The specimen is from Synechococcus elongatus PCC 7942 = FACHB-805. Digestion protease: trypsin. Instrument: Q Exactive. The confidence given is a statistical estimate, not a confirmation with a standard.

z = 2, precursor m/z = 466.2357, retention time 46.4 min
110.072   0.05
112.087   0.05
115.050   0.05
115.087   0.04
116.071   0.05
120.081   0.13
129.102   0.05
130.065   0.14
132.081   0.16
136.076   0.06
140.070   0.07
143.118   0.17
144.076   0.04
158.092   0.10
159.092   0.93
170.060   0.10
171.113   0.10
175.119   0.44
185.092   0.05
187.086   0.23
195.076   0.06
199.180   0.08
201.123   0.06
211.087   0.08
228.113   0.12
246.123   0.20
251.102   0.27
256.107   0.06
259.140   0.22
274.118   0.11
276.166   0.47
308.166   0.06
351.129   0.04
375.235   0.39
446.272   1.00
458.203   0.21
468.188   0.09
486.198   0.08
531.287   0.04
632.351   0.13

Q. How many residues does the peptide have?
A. 8 residues in total.

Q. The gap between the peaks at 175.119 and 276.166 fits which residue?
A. A gap of 101.047 fits threonine (T), residue mass 101.048.

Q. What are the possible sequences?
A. (-17.03)-QTSWAVTR, firm, 99%

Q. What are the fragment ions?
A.
112.087	Imm-R-NH3
143.118	int. AV-CO
158.092	y1-NH3
159.092	Imm-W
171.113	int. AV
175.119	y1
185.092	a2
195.076	b2-H2O
201.123	int. VT
246.123	int. SW-CO
256.107	int. SW-H2O
259.140	y2-NH3
274.118	int. SW
276.166	y2
308.166	y5-NH3++
375.235	y3
446.272	y4
458.203	a4
468.188	b4-H2O
486.198	b4
632.351	y5